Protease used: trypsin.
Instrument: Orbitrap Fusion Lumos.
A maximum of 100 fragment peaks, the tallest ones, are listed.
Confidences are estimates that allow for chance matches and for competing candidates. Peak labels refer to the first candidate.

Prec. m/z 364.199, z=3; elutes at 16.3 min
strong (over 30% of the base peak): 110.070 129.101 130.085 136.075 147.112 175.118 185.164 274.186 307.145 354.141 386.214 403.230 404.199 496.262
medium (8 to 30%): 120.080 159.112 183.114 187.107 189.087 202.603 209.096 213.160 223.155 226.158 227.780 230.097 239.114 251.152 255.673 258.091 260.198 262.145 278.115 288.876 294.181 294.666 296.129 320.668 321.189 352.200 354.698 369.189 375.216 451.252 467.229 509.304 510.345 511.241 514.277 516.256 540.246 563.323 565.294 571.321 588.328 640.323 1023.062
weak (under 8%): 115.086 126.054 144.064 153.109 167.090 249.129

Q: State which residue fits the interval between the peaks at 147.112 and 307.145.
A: The residue matching the gap of 160.033 is cysteine (C) with carbamidomethylation, residue mass 160.031.

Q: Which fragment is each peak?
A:
immonium H: 110.070
y1-H2O: 129.101
y1-NH3: 130.085
y1: 147.112
y3^2: 202.603
b2: 239.114
b5^2: 294.666
y2: 307.145
y5^2: 320.668
b3: 352.200
y3: 404.199
b5: 588.328
y5: 640.323

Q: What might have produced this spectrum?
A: THIVHVPC(+57.02)K
ID confidence: 99%

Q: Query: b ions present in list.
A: b2, b3 and b5.

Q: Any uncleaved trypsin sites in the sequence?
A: None.